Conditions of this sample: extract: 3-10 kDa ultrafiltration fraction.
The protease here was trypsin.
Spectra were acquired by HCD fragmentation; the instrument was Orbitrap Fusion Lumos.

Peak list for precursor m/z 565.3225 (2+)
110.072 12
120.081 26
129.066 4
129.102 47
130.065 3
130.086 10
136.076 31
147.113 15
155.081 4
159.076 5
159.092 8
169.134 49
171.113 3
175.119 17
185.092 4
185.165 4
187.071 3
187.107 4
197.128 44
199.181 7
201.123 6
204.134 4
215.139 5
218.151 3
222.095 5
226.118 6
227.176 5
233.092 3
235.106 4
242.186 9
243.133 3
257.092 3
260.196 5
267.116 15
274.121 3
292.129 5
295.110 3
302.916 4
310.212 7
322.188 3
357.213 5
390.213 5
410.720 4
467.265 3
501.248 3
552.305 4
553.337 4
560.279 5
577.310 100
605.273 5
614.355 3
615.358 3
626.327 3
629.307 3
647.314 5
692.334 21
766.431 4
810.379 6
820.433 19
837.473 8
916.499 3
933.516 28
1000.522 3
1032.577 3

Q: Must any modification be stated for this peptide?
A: Modifications to report: none.

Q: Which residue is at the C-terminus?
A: Arginine, symbol R.

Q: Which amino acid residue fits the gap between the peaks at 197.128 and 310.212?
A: They sit 113.084 apart, and that matches leucine or isoleucine (L/I) (residue mass 113.084).

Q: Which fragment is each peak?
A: {"y1+ +R": 175.119, "y2+ +F": 322.188, "y5+ +PAS": 577.310, "y6+ +D": 692.334, "y7+ +K": 820.433, "y7++": 410.720, "y8+ +L": 933.516, "y8++": 467.265, "y9+ +V": 1032.577, "b2+ +PV": 197.128, "b3+ +L": 310.212, "b5+ +KD": 553.337, "y5-NH3+": 560.279, "a2+": 169.134, "internal-AS": 159.076, "internal-SF": 235.106, "internal-LK": 242.186, "internal-LKD": 357.213, "immonium F": 120.081}

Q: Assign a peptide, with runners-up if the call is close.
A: PVLKDPASFR
Probability correct: 0.99

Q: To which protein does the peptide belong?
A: Adenine phosphoribosyltransferase (APRT, P07741), residues 31 to 40.

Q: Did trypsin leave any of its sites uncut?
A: Missed after K4; count 1.